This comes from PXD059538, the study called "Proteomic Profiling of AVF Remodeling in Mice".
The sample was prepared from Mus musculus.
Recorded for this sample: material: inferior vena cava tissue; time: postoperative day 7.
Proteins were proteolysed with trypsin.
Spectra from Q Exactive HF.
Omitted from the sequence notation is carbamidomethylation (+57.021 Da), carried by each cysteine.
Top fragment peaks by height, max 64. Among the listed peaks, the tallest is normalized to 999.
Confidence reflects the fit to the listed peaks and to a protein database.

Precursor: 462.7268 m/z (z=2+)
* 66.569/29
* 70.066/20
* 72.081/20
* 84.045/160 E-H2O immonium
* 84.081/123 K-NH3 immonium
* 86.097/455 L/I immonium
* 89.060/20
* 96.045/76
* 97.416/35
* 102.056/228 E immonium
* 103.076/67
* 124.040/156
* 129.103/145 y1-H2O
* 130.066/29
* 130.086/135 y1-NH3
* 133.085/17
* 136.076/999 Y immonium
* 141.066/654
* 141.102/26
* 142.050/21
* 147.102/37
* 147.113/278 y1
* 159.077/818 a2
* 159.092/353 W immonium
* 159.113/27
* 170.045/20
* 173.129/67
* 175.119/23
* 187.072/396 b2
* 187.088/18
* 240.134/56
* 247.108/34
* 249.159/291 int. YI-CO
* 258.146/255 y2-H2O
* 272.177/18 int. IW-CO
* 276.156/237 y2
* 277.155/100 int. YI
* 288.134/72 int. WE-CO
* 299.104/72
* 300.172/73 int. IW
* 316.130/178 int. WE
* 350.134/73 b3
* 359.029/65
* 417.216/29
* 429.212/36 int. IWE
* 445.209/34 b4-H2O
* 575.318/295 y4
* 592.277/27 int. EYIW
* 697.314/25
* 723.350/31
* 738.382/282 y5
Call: GEYIWEK - likely